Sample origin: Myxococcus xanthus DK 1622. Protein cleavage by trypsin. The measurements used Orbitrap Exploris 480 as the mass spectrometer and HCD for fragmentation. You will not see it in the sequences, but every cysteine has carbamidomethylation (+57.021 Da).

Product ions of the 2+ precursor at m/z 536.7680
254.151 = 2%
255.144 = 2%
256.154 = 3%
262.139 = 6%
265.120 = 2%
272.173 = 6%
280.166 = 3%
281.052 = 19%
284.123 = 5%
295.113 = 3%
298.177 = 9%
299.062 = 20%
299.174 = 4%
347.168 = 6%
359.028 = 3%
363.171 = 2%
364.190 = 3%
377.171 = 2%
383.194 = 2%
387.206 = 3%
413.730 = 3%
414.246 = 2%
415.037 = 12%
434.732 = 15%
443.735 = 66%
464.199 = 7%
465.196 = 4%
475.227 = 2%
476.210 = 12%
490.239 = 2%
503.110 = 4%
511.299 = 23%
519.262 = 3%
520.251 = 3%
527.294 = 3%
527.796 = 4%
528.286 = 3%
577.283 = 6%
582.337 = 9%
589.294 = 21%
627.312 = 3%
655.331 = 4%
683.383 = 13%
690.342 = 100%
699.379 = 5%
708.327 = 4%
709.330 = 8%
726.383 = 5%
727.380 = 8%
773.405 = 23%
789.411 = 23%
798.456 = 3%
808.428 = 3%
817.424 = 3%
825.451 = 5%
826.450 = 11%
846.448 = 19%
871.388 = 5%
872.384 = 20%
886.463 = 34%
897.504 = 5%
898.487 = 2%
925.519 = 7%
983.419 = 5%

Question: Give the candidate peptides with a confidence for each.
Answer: GEPVTLEDGR 0.99

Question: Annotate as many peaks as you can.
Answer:
690.342: y6
443.735: y8^2
886.463: y8
789.411: y7
589.294: y5
434.732: y8-H2O^2
476.210: y4
298.177: internal PVT
347.168: y3
284.123: b3
655.331: internal PVTLED
280.166: internal PVT-H2O
383.194: b4
Likely also present: AQYMISDDK/2 at m/z 535.74, with y2 262.139, y4 464.199, y5 577.283, y6 708.327, y7 871.388